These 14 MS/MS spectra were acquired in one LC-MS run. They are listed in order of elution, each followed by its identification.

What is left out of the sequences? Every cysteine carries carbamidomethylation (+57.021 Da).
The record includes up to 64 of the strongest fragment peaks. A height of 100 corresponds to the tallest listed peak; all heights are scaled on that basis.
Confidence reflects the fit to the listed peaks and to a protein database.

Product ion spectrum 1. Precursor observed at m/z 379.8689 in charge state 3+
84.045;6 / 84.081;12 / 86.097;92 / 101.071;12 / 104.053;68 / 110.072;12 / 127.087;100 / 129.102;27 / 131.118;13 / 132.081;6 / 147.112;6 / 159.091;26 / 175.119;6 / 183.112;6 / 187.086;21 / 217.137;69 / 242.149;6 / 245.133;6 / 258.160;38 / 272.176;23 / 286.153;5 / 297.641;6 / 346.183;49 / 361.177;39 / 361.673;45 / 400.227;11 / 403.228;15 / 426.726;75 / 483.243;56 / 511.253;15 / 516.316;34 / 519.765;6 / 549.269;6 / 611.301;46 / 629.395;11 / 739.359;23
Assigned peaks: 84.045: imm. Q-NH3, 86.097: imm. L/I, 101.071: imm. Q, 110.072: imm. H, 159.091: imm. W, 175.119: y1, 242.149: int(LQ), 258.160: a2, 286.153: b2, 297.641: y6-NH3++, 346.183: y4, 361.673: y7-NH3++, 426.726: y8++, 483.243: y5, 511.253: y9-NH3++, 519.765: y9++, 611.301: y6, 739.359: y7
Peptide: VWLQQHGGGR - very strong

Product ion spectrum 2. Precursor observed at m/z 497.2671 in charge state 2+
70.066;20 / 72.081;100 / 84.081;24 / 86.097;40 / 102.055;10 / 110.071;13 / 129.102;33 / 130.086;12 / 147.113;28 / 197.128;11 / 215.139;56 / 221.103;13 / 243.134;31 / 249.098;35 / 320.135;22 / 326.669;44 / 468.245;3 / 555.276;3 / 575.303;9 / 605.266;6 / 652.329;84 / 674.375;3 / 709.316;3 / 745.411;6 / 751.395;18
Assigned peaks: 70.066: imm. P, 72.081: imm. V, 84.081: imm. K-NH3, 86.097: imm. L/I, 102.055: a1, 129.102: y1-H2O, 130.086: y1-NH3, 147.113: y1, 197.128: int(VP), 215.139: a2, 243.134: b2, 326.669: y6++, 468.245: y4, 555.276: y5, 652.329: y6, 751.395: y7
Peptide: EIVPSYGTK - very strong

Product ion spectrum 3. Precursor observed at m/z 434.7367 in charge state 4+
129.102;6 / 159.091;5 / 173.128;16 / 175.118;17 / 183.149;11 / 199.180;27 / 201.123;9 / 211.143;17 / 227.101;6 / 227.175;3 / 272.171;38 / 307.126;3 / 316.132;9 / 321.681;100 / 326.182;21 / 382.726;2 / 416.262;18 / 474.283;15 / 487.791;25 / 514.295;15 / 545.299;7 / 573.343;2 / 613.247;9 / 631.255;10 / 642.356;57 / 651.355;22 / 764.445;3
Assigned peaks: 175.118: y1, 272.171: y2, 316.132: b6-H2O++, 326.182: y5++, 382.726: y6++, 487.791: y8++, 514.295: y4, 631.255: b6-H2O, 651.355: y5, 764.445: y6
Peptide: ESHHASLPLIHLEPR - strong

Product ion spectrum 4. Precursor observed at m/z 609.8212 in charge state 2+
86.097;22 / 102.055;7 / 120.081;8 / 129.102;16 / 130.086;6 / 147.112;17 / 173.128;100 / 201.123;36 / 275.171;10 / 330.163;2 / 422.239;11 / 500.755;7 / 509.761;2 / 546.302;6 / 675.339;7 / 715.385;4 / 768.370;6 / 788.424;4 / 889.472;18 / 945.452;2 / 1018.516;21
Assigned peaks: 86.097: imm. L/I, 102.055: imm. E, 129.102: y1-H2O, 130.086: y1-NH3, 147.112: y1, 173.128: a2, 201.123: b2, 330.163: b3, 500.755: y8-H2O++, 509.761: y8++, 546.302: y4, 675.339: y5, 788.424: y6, 889.472: y7, 1018.516: y8
Peptide: SLETIEHYVK - very strong

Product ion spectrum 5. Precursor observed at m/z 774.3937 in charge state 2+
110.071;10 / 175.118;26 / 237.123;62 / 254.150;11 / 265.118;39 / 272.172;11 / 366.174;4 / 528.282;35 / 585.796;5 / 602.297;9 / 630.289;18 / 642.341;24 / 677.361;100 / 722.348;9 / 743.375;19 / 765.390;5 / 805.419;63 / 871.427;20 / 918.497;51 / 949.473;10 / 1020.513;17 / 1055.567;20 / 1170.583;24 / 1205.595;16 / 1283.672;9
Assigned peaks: 110.071: imm. H, 175.118: y1, 237.123: a2, 265.118: b2, 366.174: int(LDH), 528.282: y8++, 585.796: y9++, 630.289: b5, 642.341: y10++, 677.361: y5, 743.375: b6, 765.390: precursor-H2O++, 805.419: y6, 871.427: b7, 918.497: y7, 1055.567: y8, 1170.583: y9, 1283.672: y10
Peptide: TYLDHLQPEYLR - very strong

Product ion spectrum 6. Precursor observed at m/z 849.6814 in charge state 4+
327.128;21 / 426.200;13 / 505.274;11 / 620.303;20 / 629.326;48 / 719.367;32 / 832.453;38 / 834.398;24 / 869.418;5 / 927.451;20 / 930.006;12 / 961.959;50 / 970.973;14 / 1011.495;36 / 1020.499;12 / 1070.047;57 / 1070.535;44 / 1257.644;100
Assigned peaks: 327.128: int(PND), 426.200: int(VPND), 505.274: y5, 620.303: y6, 629.326: y12++, 719.367: y7, 832.453: y8, 834.398: b16++, 869.418: b17-NH3++, 927.451: b18++, 961.959: b19-H2O++, 970.973: b19++, 1011.495: b20-H2O++, 1020.499: b20++, 1070.047: b21++, 1257.644: y12
Peptide: SASATRTDTALHETPQSVSVVPNDVLVDTGATR - strong

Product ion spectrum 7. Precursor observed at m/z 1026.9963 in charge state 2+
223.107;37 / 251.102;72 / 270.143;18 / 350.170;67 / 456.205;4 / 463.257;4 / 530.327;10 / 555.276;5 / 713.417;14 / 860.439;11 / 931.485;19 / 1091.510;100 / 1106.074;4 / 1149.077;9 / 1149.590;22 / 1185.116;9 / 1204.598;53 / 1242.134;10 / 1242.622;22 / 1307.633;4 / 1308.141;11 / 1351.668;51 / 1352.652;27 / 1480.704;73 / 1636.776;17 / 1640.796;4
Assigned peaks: 270.143: b3-H2O, 456.205: b5-H2O, 530.327: y5, 555.276: b6-H2O, 860.439: y8, 931.485: y9, 1091.510: y10, 1204.598: y11, 1351.668: y12, 1480.704: y13, 1636.776: y15
Peptide: SSIEGVEFICANTDAQALK - strong

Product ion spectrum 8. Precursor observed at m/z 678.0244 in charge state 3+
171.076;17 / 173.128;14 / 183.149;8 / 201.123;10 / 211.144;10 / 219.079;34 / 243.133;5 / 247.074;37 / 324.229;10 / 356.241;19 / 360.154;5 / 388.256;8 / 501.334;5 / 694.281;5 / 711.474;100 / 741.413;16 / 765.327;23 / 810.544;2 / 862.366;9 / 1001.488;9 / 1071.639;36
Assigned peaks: 173.128: int(TV-CO), 183.149: int(PL-CO), 201.123: int(TV), 211.144: int(PL), 219.079: a2, 243.133: int(LE), 247.074: b2, 324.229: int(PLL), 356.241: y6++, 360.154: b3, 388.256: y3, 501.334: y4, 711.474: y6, 810.544: y7, 862.366: b8, 1071.639: y10
Peptide: DMLETGNTVSSSVPLLLQK - strong

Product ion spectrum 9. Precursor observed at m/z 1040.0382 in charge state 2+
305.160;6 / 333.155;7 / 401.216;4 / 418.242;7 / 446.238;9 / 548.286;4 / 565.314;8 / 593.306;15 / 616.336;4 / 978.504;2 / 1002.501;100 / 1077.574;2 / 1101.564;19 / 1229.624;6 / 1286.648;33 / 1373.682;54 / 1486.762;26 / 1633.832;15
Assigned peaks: 305.160: a4, 333.155: b4, 418.242: a5, 446.238: b5, 565.314: a6, 593.306: b6, 616.336: y6, 978.504: b10, 1002.501: y10, 1077.574: b11, 1101.564: y11, 1229.624: y12, 1286.648: y13, 1373.682: y14, 1486.762: y15, 1633.832: y16
Peptide: AGGFLFLSGQVPMSAGGEVVR - strong

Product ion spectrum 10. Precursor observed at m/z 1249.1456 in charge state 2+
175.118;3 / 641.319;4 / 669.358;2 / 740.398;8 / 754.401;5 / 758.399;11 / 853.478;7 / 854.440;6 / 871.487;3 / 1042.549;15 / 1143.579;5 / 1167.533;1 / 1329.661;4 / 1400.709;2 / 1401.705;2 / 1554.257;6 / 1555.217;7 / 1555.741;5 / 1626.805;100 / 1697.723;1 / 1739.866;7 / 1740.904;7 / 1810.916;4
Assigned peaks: 175.118: y1, 669.358: b7-H2O, 740.398: b8-H2O, 758.399: b8, 853.478: b9-H2O, 854.440: b9-NH3, 871.487: b9, 1042.549: y10, 1143.579: y11, 1329.661: y12, 1400.709: y13, 1401.705: y13 isotope, 1626.805: y15, 1739.866: y16, 1810.916: y17
Peptide: VTVTSAQAIPEAWTPGSAAEELLR - strong

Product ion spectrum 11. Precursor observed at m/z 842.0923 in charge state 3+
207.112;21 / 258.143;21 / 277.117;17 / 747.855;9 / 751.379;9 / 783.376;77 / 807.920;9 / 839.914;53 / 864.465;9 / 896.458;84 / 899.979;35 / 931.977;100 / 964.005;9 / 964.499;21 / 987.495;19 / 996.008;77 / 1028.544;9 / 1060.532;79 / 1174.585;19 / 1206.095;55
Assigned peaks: 258.143: b3, 277.117: int(FE), 747.855: y12++, 751.379: y13-CH4SO++, 783.376: y13++, 807.920: y14-CH4SO++, 839.914: y14++, 864.465: y15-CH4SO++, 896.458: y15++, 899.979: y16-CH4SO++, 931.977: y16++, 964.005: y17-CH4SO++, 987.495: y17-NH3++, 996.008: y17++, 1060.532: y18++, 1206.095: y21++
Peptide: IGSFEQALIAFFNRDHAELM[+15.9949]AK - strong

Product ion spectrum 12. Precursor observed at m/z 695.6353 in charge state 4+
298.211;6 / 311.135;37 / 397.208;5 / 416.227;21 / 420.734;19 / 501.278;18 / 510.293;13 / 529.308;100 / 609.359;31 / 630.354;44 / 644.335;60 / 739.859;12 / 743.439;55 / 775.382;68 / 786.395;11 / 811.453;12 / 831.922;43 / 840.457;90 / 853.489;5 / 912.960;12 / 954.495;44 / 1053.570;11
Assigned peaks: 397.208: int(PEGL), 510.293: int(PEGLL), 529.308: y4, 609.359: b6, 630.354: y5, 743.439: y6, 811.453: y14++, 912.960: b17++
Peptide: VPEGLLPFFGTPVHAFDLVLTPERK - strong

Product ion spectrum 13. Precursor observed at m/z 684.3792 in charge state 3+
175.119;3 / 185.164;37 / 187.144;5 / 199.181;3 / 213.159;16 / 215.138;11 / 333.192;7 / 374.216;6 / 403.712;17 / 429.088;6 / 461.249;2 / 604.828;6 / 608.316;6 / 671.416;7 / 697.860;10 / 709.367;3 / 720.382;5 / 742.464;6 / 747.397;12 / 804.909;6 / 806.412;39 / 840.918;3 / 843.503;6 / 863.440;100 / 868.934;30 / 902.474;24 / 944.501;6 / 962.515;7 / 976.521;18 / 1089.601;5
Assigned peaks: 185.164: a2, 213.159: b2, 333.192: y2, 403.712: y6++, 461.249: y3, 608.316: y4, 709.367: y5, 720.382: b7, 806.412: y6, 863.440: y7, 944.501: b9-H2O, 962.515: b9, 976.521: y8, 1089.601: y9
Peptide: LVTTYAALELLGPTFQWK - very strong

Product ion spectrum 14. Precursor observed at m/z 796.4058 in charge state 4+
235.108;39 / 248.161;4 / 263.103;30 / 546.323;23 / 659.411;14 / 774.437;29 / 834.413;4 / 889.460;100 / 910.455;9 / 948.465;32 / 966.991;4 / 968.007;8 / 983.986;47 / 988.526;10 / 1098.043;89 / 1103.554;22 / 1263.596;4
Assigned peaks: 235.108: a2, 248.161: y2, 263.103: b2, 546.323: y5, 659.411: y6, 774.437: y7, 834.413: b15++, 889.460: y8, 948.465: b17++, 983.986: b18++, 988.526: y9, 1098.043: b20++, 1103.554: y10
Peptide: DFLEQSGLNDRIHAALDALDVDDINALTK - strong

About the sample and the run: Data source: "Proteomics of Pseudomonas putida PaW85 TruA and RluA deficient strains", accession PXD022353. Source species: Pseudomonas putida KT2440. Recorded for this sample: strain: PaW85 (KT2440 isogenic); material: whole cells; genotype: wild type; medium: M9 glucose + casamino acids; time: mid-log phase. The enzyme used for digestion was trypsin. Data were collected on LTQ Orbitrap XL.